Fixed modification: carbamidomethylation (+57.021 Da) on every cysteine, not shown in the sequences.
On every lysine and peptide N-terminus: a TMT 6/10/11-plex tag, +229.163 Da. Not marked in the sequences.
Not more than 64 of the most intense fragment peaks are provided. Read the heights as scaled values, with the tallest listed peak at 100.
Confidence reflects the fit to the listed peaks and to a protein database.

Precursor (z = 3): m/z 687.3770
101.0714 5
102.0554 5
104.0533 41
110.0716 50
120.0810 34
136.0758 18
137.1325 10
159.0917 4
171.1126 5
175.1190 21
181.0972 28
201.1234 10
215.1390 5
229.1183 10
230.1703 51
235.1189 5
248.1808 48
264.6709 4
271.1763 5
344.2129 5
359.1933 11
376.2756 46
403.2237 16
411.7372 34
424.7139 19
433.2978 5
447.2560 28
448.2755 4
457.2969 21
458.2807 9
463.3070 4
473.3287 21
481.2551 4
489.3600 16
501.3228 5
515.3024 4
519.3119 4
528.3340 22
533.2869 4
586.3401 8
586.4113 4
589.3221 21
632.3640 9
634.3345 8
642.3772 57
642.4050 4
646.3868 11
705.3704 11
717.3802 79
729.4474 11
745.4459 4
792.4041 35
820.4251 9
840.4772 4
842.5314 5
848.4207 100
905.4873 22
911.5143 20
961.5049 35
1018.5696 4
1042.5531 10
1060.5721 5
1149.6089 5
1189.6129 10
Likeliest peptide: NIANPTAMLLSATNMLR (99%)
Molecular formula: C85[13C]4H155N24[15N]O26S2
Mass error: -1.4 ppm
Intensity explained: 30%
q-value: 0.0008
Source protein: Isocitrate dehydrogenase [NAD] subunit, mitochondrial (Idh3b, Q91VA7)
Position in protein: 317-333
Species: Mus musculus
Neutral mass: 2059.109 Da
Stretches of unproven order: P5-T6, N14-L16
Peaks accounted for: {"imm. M": 104.0533, "y1+": 175.1190, "cleaved tag": 230.1703, "y2-NH3+": 271.1763, "b1+": 344.2129, "b2+": 457.2969, "b3+": 528.3340, "y4+": 533.2869, "y5+": 634.3345, "b4+": 642.3772, "y6+": 705.3704, "y7+": 792.4041, "b6+": 840.4772, "y8+": 905.4873, "b7+": 911.5143, "y9+": 1018.5696, "b8+": 1042.5531, "y10+": 1149.6089}

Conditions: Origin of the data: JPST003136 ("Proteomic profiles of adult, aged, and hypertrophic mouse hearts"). The specimen is from Mus musculus. Left ventricles homogenized and sonicated, trypsin digested, TMT 10-plex labelled, high-pH reversed-phase fractionated; nanoLC on Easy-nLC, 120 min gradient, Q-Exactive HF DDA top 15. Experimental condition: strain: C57BL/6J; material: heart left ventricle. Digestion was done with trypsin. Dissociation method: HCD.